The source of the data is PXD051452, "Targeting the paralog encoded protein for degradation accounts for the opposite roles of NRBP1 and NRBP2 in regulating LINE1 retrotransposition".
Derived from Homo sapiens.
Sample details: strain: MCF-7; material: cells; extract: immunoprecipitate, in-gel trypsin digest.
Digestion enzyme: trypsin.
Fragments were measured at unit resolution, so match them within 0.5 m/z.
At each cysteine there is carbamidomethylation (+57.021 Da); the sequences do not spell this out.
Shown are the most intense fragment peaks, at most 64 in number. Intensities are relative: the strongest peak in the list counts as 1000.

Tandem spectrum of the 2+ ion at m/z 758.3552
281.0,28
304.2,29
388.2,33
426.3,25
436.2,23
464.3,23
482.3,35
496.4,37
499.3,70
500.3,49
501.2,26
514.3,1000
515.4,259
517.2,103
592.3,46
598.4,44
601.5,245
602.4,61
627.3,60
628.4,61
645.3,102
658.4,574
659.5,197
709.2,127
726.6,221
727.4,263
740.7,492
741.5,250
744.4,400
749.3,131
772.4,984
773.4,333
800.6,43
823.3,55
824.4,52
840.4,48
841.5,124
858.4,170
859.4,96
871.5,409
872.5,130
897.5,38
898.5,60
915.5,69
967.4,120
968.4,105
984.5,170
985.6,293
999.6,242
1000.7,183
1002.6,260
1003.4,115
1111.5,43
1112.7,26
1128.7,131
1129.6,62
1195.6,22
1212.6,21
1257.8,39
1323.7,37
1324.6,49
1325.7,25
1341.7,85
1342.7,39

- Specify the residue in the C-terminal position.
  Arginine, written R.

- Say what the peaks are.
  304.2  y2
514.3  y4
601.5  y5
658.4  y6
772.4  y7
871.5  y8
436.2  y8++
999.6  y9
1128.7  y10
1257.8  y11
388.2  b4
517.2  b5
645.3  b6
744.4  b7
858.4  b8
915.5  b9
1002.6  b10
1212.6  b12
1341.7  b13
496.4  y4-H2O
1111.5  y10-NH3
499.3  b5-H2O
627.3  b6-H2O
628.4  b6-NH3
727.4  b7-NH3
840.4  b8-H2O
841.5  b8-NH3
897.5  b9-H2O
898.5  b9-NH3
984.5  b10-H2O
1195.6  b12-NH3
1323.7  b13-H2O
1324.6  b13-NH3
749.3  parent-H2O++
515.4  y4 13C
602.4  y5 13C
659.5  y6 13C
773.4  y7 13C
859.4  b8 13C
872.5  y8 13C
1000.7  y9 13C
1003.4  b10 13C
1112.7  y10-NH3 13C
1129.6  y10 13C
1325.7  b13-NH3 13C
1342.7  b13 13C

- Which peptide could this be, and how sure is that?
  GSNEEQVNGSPLER
Assignment confidence: almost certain

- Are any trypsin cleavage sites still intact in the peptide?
  There are none.

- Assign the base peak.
  m/z 514.3 is assigned as y4, that is, the last 4 residues (PLER), charge 1+.